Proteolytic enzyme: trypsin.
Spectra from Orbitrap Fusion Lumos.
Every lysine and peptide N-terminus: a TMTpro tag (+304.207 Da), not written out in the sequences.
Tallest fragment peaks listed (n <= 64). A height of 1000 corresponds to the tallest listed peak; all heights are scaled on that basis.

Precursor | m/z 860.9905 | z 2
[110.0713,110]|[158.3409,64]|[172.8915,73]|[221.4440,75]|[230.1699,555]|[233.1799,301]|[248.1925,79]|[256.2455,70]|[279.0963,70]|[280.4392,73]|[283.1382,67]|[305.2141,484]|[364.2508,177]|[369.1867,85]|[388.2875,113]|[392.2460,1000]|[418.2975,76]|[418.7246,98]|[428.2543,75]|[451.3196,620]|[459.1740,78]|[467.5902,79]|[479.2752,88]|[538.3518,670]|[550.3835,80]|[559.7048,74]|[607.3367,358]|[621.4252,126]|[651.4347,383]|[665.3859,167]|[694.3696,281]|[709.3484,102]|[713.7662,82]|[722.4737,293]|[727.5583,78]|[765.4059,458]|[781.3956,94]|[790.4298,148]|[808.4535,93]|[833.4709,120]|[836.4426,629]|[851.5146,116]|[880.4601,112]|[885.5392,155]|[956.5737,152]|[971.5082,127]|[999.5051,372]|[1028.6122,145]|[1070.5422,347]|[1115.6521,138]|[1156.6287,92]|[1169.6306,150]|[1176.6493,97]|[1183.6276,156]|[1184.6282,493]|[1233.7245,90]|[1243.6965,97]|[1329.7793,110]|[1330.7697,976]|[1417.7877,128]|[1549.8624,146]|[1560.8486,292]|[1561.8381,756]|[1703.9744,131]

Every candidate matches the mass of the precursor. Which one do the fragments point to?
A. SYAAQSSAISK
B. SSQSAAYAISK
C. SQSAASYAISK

The peptide is SSQSAAYAISK (B).

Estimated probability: 0.99
Ions assigned: 392.2460 b1, 538.3518 y2, 836.4426 b6, 451.3196 y1, 305.2141 intact tag, 765.4059 b5, 651.4347 y3, 999.5051 b7, 607.3367 b3, 1070.5422 b8, 722.4737 y4, 694.3696 b4, 364.2508 a1, 1183.6276 b9, 885.5392 y5, 956.5737 y6, 971.5082 a7, 808.4535 a6, 479.2752 b2